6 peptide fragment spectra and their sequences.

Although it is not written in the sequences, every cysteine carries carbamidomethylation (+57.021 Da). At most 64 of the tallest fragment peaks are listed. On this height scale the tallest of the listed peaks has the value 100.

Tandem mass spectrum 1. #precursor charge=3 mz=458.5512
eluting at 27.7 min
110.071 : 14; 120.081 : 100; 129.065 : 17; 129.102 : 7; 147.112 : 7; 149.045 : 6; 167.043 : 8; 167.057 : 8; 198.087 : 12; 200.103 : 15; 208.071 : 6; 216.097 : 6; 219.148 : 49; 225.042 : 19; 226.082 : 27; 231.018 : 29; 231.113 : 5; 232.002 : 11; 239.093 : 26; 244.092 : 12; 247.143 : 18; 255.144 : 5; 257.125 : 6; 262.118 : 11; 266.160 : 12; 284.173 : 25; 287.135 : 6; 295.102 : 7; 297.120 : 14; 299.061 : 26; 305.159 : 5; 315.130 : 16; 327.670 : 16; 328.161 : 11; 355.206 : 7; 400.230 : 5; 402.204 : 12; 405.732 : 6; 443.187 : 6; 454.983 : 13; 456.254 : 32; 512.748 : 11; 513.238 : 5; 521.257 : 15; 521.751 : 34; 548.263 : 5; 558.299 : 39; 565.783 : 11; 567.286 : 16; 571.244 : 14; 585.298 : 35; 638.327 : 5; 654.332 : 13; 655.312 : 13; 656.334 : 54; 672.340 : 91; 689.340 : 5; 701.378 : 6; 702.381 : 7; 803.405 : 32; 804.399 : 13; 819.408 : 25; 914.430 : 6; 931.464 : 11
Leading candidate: (ac)-NSAQQFAETAHK, 0.99
Modifications: acetylation on the N-terminus
Share of listed intensity explained: 53%
Organism: Homo sapiens
Precursor neutral mass: 1372.632 Da
Ion assignments: 110.071 is H immonium; 120.081 is F immonium; 129.065 is a1; 129.102 is y1-18; 147.112 is y1; 200.103 is AQ internal; 216.097 is a2; 226.082 is b2-18; 244.092 is b2; 257.125 is QQ internal; 266.160 is y2-18; 284.173 is y2; 287.135 is a3; 297.120 is b3-18; 315.130 is b3; 328.161 is AQQ internal; 355.206 is y3; 402.204 is y7^2+; 443.187 is b4; 456.254 is y4; 521.257 is y9-18^2+; 521.751 is y9-17^2+; 565.783 is y10^2+; 567.286 is y5-18; 571.244 is b5; 585.298 is y5; 638.327 is y6-18; 656.334 is y6; 803.405 is y7; 914.430 is y8-17; 931.464 is y8

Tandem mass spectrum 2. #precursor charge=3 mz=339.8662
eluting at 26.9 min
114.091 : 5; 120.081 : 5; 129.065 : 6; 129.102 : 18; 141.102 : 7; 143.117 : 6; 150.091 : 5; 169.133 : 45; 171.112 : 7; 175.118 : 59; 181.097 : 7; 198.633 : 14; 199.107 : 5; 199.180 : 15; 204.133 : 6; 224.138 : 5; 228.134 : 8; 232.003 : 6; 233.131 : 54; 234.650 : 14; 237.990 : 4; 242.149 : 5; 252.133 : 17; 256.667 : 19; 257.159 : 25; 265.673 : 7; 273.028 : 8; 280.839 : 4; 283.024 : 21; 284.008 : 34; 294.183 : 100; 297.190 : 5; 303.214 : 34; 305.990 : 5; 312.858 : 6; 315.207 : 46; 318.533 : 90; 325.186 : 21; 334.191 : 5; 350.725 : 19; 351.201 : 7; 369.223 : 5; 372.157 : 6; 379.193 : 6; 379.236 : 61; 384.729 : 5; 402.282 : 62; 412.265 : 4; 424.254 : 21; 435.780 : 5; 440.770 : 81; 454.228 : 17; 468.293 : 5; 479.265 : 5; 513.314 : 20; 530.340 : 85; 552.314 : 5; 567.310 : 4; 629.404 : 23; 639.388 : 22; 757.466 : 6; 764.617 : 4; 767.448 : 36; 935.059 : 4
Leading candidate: M(ox)LGAVQVKR, 0.99
Modifications: oxidation on M1
Share of listed intensity explained: 54%
Organism: Homo sapiens
Precursor neutral mass: 1016.577 Da
Ion assignments: 129.065 is GA internal; 143.117 is LG-28 internal; 171.112 is LG internal; 175.118 is y1; 228.134 is VQ internal; 233.131 is a2; 242.149 is LGA internal; 257.159 is y4-17^2+; 265.673 is y4^2+; 303.214 is y2; 315.207 is y5^2+; 318.533 is prec-64^3+; 325.186 is b4-64; 334.191 is prec-17^3+; 350.725 is y6^2+; 379.236 is y7^2+; 402.282 is y3; 424.254 is b5-64; 435.780 is y8^2+; 513.314 is y4-17; 530.340 is y4; 552.314 is b6-64; 629.404 is y5; 757.466 is y7

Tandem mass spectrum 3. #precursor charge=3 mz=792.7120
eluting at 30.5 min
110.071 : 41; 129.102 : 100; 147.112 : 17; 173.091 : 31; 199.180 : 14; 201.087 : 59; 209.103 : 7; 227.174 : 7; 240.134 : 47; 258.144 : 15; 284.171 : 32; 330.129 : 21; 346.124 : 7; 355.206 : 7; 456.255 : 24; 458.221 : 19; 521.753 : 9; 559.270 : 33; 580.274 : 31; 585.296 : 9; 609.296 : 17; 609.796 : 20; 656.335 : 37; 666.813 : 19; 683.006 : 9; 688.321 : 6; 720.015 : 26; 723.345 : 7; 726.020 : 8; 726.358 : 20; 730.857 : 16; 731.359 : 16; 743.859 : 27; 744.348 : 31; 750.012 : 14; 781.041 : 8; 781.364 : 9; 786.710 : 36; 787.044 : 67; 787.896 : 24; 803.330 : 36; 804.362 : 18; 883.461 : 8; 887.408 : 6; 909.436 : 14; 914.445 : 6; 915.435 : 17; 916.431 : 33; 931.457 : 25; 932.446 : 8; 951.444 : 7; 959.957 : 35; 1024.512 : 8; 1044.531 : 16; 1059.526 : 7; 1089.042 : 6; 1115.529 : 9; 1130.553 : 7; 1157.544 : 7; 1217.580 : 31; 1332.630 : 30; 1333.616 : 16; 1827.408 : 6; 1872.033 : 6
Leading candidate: AEEKTEDLKN(deam)SAQQFAETAHK, 0.99
Modifications: deamidation on N10
Share of listed intensity explained: 80%
Organism: Homo sapiens
Precursor neutral mass: 2375.114 Da
Ion assignments: 110.071 is H immonium; 129.102 is y1-18; 147.112 is y1; 173.091 is a2; 201.087 is b2; 209.103 is AH internal; 240.134 is EK-18 internal; 258.144 is EK internal; 284.171 is y2; 330.129 is b3; 346.124 is TED internal; 355.206 is y3; 456.255 is y4; 458.221 is b4; 521.753 is y9-17^2+; 559.270 is b5; 580.274 is b10^2+; 585.296 is y5; 609.296 is y11^2+; 609.796 is y11^2+ isotope; 656.335 is y6; 666.813 is y12^2+; 683.006 is y18^3+; 688.321 is b6; 723.345 is b13^2+; 726.020 is y19^3+; 726.358 is y19^3+ isotope; 730.857 is y13^2+; 731.359 is y13^2+ isotope; 786.710 is prec-18^3+; 787.044 is prec-17^3+; 803.330 is b7; 887.408 is b16-18^2+; 909.436 is y16^2+; 914.445 is y8-17; 916.431 is b8; 931.457 is y8; 951.444 is y17-17^2+; 959.957 is y17^2+; 1044.531 is b9; 1059.526 is y9; 1115.529 is b20^2+; 1130.553 is y10; 1217.580 is y11; 1332.630 is y12

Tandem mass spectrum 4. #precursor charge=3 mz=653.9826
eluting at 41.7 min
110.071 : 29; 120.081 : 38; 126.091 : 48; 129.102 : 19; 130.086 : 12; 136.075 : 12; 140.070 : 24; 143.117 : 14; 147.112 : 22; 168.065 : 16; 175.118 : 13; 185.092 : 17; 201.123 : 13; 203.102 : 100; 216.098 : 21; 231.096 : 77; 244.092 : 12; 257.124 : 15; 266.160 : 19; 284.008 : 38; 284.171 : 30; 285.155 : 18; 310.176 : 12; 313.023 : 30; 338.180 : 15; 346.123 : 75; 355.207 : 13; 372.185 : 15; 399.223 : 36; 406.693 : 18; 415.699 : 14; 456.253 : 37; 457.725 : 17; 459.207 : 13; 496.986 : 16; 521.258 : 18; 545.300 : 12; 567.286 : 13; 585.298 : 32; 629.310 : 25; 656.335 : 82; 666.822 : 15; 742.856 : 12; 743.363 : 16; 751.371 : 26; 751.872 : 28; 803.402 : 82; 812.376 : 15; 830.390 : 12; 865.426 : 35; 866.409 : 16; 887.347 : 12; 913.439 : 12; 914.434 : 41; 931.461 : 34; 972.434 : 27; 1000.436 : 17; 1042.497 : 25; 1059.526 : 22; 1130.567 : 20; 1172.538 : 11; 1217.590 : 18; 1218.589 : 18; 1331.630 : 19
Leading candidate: TEDLK(ac)NSAQQFAETAHK, 0.99
Modifications: acetylation on K5
Share of listed intensity explained: 79%
Organism: Homo sapiens
Precursor neutral mass: 1958.926 Da
Ion assignments: 110.071 is H immonium; 120.081 is F immonium; 126.091 is K(ac)-17 immonium; 129.102 is y1-18; 130.086 is y1-17; 143.117 is K(ac) immonium; 147.112 is y1; 203.102 is a2; 231.096 is b2; 257.124 is QQ internal; 266.160 is y2-18; 284.171 is y2; 285.155 is K(ac)N internal; 338.180 is y3-17; 346.123 is b3; 355.207 is y3; 372.185 is b6^2+; 399.223 is DLK(ac) internal; 406.693 is b7-18^2+; 415.699 is b7^2+; 456.253 is y4; 457.725 is y8-17^2+; 459.207 is b4; 521.258 is y9-18^2+; 567.286 is y5-18; 585.298 is y5; 629.310 is b5; 656.335 is y6; 742.856 is y13-17^2+; 743.363 is b6; 751.371 is y13^2+; 751.872 is y13^2+ isotope; 803.402 is y7; 812.376 is b7-18; 830.390 is b7; 865.426 is y15^2+; 914.434 is y8-17; 931.461 is y8; 1042.497 is y9-17; 1059.526 is y9; 1130.567 is y10; 1217.590 is y11; 1218.589 is y11 isotope; 1331.630 is y12

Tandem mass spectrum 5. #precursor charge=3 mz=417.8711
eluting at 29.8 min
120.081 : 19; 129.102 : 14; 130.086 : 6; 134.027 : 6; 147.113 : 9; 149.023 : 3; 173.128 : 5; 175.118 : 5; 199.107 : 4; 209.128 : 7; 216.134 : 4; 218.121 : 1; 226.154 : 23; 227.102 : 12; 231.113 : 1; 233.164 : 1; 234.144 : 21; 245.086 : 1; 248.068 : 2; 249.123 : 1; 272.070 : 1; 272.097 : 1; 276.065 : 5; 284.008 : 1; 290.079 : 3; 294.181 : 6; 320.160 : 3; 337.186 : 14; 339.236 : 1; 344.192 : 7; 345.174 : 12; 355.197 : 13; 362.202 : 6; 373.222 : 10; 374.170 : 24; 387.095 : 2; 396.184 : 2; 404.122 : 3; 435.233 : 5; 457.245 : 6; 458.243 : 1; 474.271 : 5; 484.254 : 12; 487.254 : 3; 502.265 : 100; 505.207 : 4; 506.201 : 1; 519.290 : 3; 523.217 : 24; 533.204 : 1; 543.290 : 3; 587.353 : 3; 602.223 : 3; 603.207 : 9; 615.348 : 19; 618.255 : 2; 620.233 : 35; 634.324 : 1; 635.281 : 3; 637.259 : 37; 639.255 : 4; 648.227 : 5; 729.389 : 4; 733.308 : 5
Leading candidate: KPEFINCQ(deam)SK, 0.95
Modifications: deamidation on Q8
Share of listed intensity explained: 77%
Organism: Homo sapiens
Precursor neutral mass: 1250.591 Da
Ion assignments: 120.081 is F immonium; 129.102 is y1-18; 130.086 is y1-17; 147.113 is y1; 199.107 is PE-28 internal; 209.128 is b2-17; 216.134 is y2-18; 226.154 is b2; 227.102 is PE internal; 234.144 is y2; 290.079 is CQ(deam) internal; 337.186 is b3-18; 345.174 is y3-18; 355.197 is b3; 374.170 is PEF internal; 404.122 is NCQ(deam) internal; 474.271 is a4; 484.254 is b4-18; 487.254 is PEFI internal; 502.265 is b4; 505.207 is y4-18; 523.217 is y4; 587.353 is a5; 615.348 is b5; 620.233 is y5-17; 637.259 is y5; 729.389 is b6

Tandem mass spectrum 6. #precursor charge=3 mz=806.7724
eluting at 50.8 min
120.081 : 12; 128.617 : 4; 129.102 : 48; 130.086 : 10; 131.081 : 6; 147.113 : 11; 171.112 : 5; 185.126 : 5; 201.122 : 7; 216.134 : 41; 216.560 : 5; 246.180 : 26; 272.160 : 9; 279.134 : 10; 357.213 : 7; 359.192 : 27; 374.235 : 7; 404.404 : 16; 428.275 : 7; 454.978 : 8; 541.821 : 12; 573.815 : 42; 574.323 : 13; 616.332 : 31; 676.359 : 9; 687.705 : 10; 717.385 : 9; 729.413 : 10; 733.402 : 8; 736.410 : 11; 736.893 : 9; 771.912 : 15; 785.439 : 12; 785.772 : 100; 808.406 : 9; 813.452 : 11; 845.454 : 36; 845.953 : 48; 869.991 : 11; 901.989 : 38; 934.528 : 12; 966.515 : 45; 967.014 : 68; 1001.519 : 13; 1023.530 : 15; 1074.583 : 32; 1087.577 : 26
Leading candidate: SAISKEIFAPLDERM(ox)LGAVQVK, 0.99
Modifications: oxidation on M15
Share of listed intensity explained: 60%
Organism: Homo sapiens
Precursor neutral mass: 2417.295 Da
Ion assignments: 120.081 is F immonium; 129.102 is y1-18; 130.086 is y1-17; 131.081 is a2; 147.113 is y1; 246.180 is y2; 272.160 is b3; 357.213 is y3-17; 359.192 is b4; 374.235 is y3; 541.821 is y10-64^2+; 573.815 is y10^2+; 616.332 is b6; 729.413 is b7; 736.410 is y13^2+; 771.912 is y14^2+; 785.439 is prec-64^3+; 813.452 is y15-64^2+; 845.454 is y15^2+; 845.953 is y15^2+ isotope; 869.991 is y16-64^2+; 901.989 is y16^2+; 966.515 is y17^2+; 967.014 is y17^2+ isotope

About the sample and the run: Sample: Homo sapiens. Proteins were cut into peptides with trypsin. Acquired with HCD fragmentation.